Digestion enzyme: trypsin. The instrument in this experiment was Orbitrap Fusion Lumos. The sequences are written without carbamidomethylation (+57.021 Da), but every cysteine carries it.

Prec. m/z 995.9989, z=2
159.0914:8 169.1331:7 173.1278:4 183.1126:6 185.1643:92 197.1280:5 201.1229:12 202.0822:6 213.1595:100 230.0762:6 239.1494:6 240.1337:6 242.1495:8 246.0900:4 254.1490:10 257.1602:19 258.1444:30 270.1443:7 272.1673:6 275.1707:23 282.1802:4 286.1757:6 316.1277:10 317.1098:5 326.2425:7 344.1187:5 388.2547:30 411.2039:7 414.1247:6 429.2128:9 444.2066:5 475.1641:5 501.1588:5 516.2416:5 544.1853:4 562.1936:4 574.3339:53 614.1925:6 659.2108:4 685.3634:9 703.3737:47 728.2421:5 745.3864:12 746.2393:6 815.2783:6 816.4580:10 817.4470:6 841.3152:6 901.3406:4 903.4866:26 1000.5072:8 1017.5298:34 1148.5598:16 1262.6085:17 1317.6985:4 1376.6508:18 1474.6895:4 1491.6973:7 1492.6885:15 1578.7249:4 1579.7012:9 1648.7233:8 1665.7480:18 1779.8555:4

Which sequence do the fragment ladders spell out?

Precursor neutral mass is 1989.983 Da (m/z 995.9989, charge state 2+).

y ions, from the C-terminus, starting at water plus a proton (19.018):
y2 275.1707: +256.1529 = a gap consistent with K + Q
y3 388.2547: +113.0840 = L/I
y4 574.3339: +186.0792 = W
y5 703.3737: +129.0398 = E
y6 816.4580: +113.0843 = L/I
y7 903.4866: +87.0286 = S
y8 1017.5298: +114.0432 = N
y9 1148.5598: +131.0300 = M
y10 1262.6085: +114.0487 = N
y11 1376.6508: +114.0423 = N
y12 1491.6973: +115.0465 = possibly D
y13 1578.7249: +87.0276 = S
y14 1665.7480: +87.0231 = S
Step from the final y ion to the whole peptide (MH+): 325.24 = a gap, not read here

The b ions, taken from the N-terminus, build up from a proton (1.007):
b2 213.1595: +212.1522 = a gap consistent with L/I + V
b3 326.2425: +113.0830 = L/I

Putting the steps together: [212.1522]LSS[115.0465]NNMNSLEWL[256.1529]. This is not a full sequence. L stands for leucine or isoleucine, which have the same mass.

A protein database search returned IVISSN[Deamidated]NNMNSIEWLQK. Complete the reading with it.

- IV: calculated 212.152, observed 212.1522
- N[Deamidated]: calculated 115.027, observed 115.0465
- QK: calculated 256.154, observed 256.1529
Its calculated mass is 1989.983 Da, and the precursor gives 1989.983.

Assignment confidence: good
Peak identities: 159.0914 = Imm-W | 173.1278 = int IS-28 | 183.1126 = int IS-18 | 185.1643 = a2 | 201.1229 = int IS | 202.0822 = int NS | 213.1595 = b2 | 230.0762 = int N[Deamidated]N | 242.1495 = int LQ | 246.0900 = int NM | 257.1602 = y2-18 | 258.1444 = y2-17 | 275.1707 = y2 | 316.1277 = int EW | 317.1098 = int SN[Deamidated]N | 326.2425 = b3 | 344.1187 = int N[Deamidated]NN | 388.2547 = y3 | 411.2039 = int IEW-18 | 429.2128 = int IEW | 444.2066 = int NSIE | 516.2416 = int SIEW | 574.3339 = y4 | 685.3634 = y5-18 | 703.3737 = y5 | 816.4580 = y6 | 903.4866 = y7 | 1000.5072 = y8-17 | 1017.5298 = y8 | 1148.5598 = y9 | 1262.6085 = y10 | 1376.6508 = y11 | 1491.6973 = y12 | 1578.7249 = y13 | 1648.7233 = y14-17 | 1665.7480 = y14